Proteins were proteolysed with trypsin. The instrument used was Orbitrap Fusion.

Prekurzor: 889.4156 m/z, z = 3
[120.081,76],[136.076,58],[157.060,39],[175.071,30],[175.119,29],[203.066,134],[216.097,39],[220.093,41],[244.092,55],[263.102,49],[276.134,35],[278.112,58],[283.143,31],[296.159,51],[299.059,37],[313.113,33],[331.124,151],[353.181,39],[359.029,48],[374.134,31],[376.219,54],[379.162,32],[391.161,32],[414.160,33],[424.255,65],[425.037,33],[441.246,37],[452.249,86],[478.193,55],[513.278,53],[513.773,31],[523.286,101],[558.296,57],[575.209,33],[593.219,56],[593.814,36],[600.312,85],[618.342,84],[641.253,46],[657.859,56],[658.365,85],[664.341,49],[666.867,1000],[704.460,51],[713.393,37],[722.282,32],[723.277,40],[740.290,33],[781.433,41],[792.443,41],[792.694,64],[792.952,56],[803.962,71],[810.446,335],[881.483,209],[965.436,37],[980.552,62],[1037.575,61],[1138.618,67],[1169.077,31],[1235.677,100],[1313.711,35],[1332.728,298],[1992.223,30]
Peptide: SDQFDFYNTSEPPTGVAPLSHSAAK, high
Modified residues: none; Chemical formula: C118H172N30O41; Share of listed intensity explained: 79%; Cleavages seen: 16 of 24; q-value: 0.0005; Precursor neutral mass: 2665.225 Da; Residues the ladder does not order: S1-D2, Y7-E11, S22-K25
Peak annotations: {"376.219": "y4", "513.278": "y5", "600.312": "y6", "713.393": "y7", "810.446": "y8", "881.483": "y9", "441.246": "y9²⁺", "980.552": "y10", "1037.575": "y11", "1138.618": "y12", "1235.677": "y13", "618.342": "y13²⁺", "1332.728": "y14", "666.867": "y14²⁺", "203.066": "b2", "331.124": "b3", "478.193": "b4", "593.219": "b5", "740.290": "b6", "792.443": "y8-H2O", "657.859": "y14-H2O²⁺", "313.113": "b3-H2O", "575.209": "b5-H2O", "722.282": "b6-H2O", "175.071": "a2", "216.097": "internal NT", "244.092": "internal DQ", "263.102": "internal FD", "276.134": "internal QF", "278.112": "internal YN", "296.159": "internal PPT", "353.181": "internal PPTG", "379.162": "internal YNT", "391.161": "internal DQF", "452.249": "internal PPTGV", "523.286": "internal PPTGVA", "120.081": "immonium F", "136.076": "immonium Y", "658.365": "y14-H2O²⁺+i"}